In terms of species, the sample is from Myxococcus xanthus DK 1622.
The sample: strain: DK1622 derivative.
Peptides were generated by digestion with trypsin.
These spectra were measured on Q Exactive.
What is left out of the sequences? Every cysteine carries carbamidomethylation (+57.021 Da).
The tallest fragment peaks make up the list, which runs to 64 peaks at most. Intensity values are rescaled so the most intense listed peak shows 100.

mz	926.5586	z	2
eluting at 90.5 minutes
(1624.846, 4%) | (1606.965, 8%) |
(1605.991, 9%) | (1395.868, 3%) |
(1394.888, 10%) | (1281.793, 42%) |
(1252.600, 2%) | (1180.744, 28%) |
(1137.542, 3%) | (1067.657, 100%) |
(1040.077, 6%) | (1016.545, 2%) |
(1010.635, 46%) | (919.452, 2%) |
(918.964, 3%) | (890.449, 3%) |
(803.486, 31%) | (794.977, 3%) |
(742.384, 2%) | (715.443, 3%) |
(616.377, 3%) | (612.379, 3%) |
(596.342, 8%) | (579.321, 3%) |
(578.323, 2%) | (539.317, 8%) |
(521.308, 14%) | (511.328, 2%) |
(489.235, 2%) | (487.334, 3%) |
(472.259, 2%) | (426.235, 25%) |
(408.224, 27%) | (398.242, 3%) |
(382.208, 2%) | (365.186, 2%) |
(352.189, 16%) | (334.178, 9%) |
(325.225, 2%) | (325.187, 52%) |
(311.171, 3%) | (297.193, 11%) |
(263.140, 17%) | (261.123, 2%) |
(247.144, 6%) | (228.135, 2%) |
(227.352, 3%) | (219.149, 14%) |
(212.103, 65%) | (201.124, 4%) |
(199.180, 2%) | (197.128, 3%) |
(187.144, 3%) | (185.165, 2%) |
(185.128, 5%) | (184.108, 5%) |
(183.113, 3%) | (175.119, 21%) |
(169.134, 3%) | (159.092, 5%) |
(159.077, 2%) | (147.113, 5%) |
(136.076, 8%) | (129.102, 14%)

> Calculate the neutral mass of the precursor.
Result 1851.103 Da; calc: (m/z − 1.00728) × 2.

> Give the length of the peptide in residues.
17 amino acid residues.

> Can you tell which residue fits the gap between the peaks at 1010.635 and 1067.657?
Spacing 57.022 -> glycine (G), residue mass 57.021.

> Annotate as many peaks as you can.
ion	m/z
y1 +R	175.119
y4 +AIK	487.334
y5 +E	616.377
y6 +V	715.443
y9 +PVV	1010.635
y10 +G	1067.657
y11 +I	1180.744
y12 +T	1281.793
y13 +I	1394.888
y15++ +PN	803.486
b2 +FV	247.144
y15-NH3++	794.977
a2	219.149
internal VP-CO	169.134
internal PN-CO	184.108
internal AI	185.128
internal VP	197.128
internal PN	212.103
internal NI	228.135
internal VPN	311.171
internal PNI	325.187
internal PNIT	426.235
internal PNITI	539.317
internal PNITIG	596.342

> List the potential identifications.
FVPNITIGPVVVEAIKR (secure, 99%)

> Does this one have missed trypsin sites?
The number of missed sites is 1: after K16.

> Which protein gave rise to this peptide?
Ribulose-phosphate 3-epimerase (rpe, Q1CYV1), residues 44 to 60.